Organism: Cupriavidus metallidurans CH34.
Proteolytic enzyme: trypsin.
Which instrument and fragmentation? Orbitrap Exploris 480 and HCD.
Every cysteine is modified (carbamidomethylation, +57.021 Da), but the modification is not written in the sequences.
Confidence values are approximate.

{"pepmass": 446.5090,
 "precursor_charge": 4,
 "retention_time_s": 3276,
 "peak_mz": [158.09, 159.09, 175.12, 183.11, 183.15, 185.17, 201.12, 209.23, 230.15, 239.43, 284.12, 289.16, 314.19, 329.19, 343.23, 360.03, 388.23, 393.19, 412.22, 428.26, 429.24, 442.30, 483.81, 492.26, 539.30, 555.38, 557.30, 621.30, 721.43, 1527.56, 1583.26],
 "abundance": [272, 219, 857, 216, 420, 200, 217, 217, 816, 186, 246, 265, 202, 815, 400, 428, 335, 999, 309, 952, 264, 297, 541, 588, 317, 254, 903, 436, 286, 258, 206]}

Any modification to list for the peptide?
Yes, record oxidation on M15.

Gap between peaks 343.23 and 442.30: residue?
The residue matching the gap of 99.07 is valine (V), residue mass 99.07.

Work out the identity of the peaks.
158.09: y1-NH3; 175.12: y1; 230.15: b2; 329.19: y3-CH4SO; 343.23: b3; 393.19: y3; 412.22: internal KPGE; 428.26: y4-CH4SO; 442.30: b4; 483.81: b9²⁺; 492.26: y4; 555.38: b5; 557.30: y5-CH4SO; 621.30: y5

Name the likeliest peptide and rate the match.
- TKIVLKPGEPVEVAM[Oxidation]R (99%)

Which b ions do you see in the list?
b2, b3, b4, b5 and b9.

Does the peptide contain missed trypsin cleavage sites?
Missed sites: 1, after K2.